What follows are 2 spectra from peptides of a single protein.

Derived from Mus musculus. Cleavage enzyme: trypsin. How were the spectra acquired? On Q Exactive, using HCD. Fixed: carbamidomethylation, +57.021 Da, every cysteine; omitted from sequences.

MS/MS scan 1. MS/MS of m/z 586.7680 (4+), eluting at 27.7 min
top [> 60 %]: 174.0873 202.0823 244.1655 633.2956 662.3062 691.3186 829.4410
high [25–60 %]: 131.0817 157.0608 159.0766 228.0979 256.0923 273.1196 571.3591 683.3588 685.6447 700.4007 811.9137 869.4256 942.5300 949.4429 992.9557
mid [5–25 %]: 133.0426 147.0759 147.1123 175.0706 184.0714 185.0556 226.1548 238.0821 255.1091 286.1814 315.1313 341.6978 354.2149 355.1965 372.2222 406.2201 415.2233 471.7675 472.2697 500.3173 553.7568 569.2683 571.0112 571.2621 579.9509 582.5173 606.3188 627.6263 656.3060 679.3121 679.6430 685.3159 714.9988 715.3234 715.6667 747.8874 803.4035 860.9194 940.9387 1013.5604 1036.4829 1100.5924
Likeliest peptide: NSASSCDQEHQSALEEAKQPK - 99%
Identified fragments:
* 131.0817 = int(SA-CO)
* 133.0426 = immonium C(cam)
* 147.0759 = int(SS-CO)
* 147.1123 = y1
* 157.0608 = int(SS-H2O)
* 159.0766 = int(SA)
* 174.0873 = a2
* 175.0706 = int(SS)
* 184.0714 = b2-H2O
* 185.0556 = b2-NH3
* 202.0823 = b2
* 226.1548 = y2-H2O
* 244.1655 = y2
* 255.1091 = b3-H2O
* 256.0923 = b3-NH3
* 273.1196 = b3
* 286.1814 = y5 2+
* 341.6978 = y6-H2O 2+
* 354.2149 = y3-H2O
* 355.1965 = y3-NH3
* 372.2222 = y3
* 406.2201 = y7-H2O 2+
* 415.2233 = y7 2+
* 471.7675 = y8 2+
* 472.2697 = y8 2+ 13C
* 500.3173 = y4
* 571.3591 = y5
* 579.9509 = y15 3+
* 582.5173 = precursor-NH3 4+
* 606.3188 = y11-NH3 2+
* 633.2956 = y16 3+
* 662.3062 = y17 3+
* 683.3588 = y12 2+
* 691.3186 = y18 3+
* 700.4007 = y6
* 714.9988 = y19 3+
* 747.8874 = y13 2+
* 803.4035 = y14-NH3 2+
* 811.9137 = y14 2+
* 829.4410 = y7
* 860.9194 = y15-NH3 2+
* 869.4256 = y15 2+
* 940.9387 = y16-NH3 2+
* 942.5300 = y8
* 949.4429 = y16 2+
* 992.9557 = y17 2+
* 1013.5604 = y9
* 1036.4829 = y18 2+
* 1100.5924 = y10

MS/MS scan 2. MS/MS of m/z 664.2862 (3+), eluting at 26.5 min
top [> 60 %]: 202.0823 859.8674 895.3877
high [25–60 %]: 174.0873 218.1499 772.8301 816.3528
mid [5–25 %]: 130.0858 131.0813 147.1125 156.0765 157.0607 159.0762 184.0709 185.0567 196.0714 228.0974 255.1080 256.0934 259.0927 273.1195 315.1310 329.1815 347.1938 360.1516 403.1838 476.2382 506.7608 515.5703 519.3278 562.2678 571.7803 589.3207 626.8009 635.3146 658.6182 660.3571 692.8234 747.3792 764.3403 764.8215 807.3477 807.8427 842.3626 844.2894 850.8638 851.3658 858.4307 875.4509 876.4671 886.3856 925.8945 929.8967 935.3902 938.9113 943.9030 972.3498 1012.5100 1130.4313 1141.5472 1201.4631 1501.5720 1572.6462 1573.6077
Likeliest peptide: NSASSCDQEHQSALEEAK - 99%
Identified fragments:
* 130.0858 = y1-NH3
* 131.0813 = int(SA-CO)
* 147.1125 = y1
* 159.0762 = int(SA)
* 174.0873 = a2
* 184.0709 = b2-H2O
* 185.0567 = b2-NH3
* 202.0823 = b2
* 218.1499 = y2
* 255.1080 = b3-H2O
* 256.0934 = b3-NH3
* 259.0927 = int(EE)
* 273.1195 = b3
* 329.1815 = y3-H2O
* 347.1938 = y3
* 360.1516 = b4
* 476.2382 = y4
* 506.7608 = y9 2+
* 562.2678 = y10-H2O 2+
* 589.3207 = y5
* 626.8009 = y11-NH3 2+
* 635.3146 = y11 2+
* 658.6182 = precursor-NH3 3+
* 660.3571 = y6
* 692.8234 = y12 2+
* 747.3792 = y7
* 772.8301 = y13 2+
* 807.3477 = y14-H2O 2+
* 807.8427 = y14-NH3 2+
* 816.3528 = y14 2+
* 850.8638 = y15-H2O 2+
* 851.3658 = y15-NH3 2+
* 858.4307 = y8-NH3
* 859.8674 = y15 2+
* 875.4509 = y8
* 886.3856 = y16-H2O 2+
* 895.3877 = y16 2+
* 929.8967 = y17-H2O 2+
* 938.9113 = y17 2+
* 1012.5100 = y9
* 1141.5472 = y10

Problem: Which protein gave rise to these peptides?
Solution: SPARC-related modular calcium-binding protein 2 (Smoc2, Q8CD91).

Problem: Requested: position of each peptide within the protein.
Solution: NSASSCDQEHQSALEEAK (211-228), NSASSCDQEHQSALEEAKQPK (211-231).

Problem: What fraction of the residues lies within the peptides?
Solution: Sequence coverage: 21/447 residues, 5%.